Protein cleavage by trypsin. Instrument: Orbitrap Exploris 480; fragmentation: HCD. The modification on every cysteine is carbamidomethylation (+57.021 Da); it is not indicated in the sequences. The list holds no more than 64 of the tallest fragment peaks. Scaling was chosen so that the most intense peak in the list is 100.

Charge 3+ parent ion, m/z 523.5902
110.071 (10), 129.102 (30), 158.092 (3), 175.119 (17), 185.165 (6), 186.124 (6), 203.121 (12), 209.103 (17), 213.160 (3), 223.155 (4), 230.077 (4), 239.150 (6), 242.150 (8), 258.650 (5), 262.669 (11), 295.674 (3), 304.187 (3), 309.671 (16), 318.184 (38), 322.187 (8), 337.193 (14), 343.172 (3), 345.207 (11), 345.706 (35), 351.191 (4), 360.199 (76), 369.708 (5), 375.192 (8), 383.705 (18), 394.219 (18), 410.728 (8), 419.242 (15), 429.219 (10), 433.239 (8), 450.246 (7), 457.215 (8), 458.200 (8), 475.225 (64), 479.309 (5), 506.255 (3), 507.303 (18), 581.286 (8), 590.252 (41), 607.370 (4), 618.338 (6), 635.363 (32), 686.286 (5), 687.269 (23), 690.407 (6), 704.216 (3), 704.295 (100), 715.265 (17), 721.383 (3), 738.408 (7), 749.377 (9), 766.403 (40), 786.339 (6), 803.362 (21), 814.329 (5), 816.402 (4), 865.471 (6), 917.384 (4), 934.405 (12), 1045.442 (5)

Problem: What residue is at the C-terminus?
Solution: R, arginine.

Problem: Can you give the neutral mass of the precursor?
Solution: Computed: 1567.749 Da. Method: (m/z − 1.00728) × 3.

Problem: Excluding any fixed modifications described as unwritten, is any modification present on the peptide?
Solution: Yes, it has deamidation on N11.

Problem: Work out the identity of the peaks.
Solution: 175.12 = y1, 360.20 = y3, 475.23 = y4, 590.25 = y5, 704.30 = y6, 803.36 = y7, 934.41 = y8, 186.12 = b2, 394.22 = b4, 507.30 = b5, 635.36 = b6, 318.18 = b6 2+, 766.40 = b7, 383.71 = b7 2+, 865.47 = b8, 433.24 = b8 2+, 158.09 = y1-NH3, 343.17 = y3-NH3, 457.22 = y4-H2O, 458.20 = y4-NH3, 686.29 = y6-H2O, 687.27 = y6-NH3, 786.34 = y7-NH3, 917.38 = y8-NH3, 1045.44 = y9-NH3, 239.15 = b3-H2O, 618.34 = b6-NH3, 309.67 = b6-NH3 2+, 749.38 = b7-NH3, 375.19 = b7-NH3 2+, 479.31 = a5, 607.37 = a6, 738.41 = a7, 209.10 = internal AH, 230.08 = internal ND, 242.15 = internal IQ, 322.19 = internal AHI, 450.25 = internal AHIQ, 110.07 = imm(H)

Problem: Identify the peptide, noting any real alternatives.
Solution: GKAHIQMVNDN[Deamidated]GQR [very strong]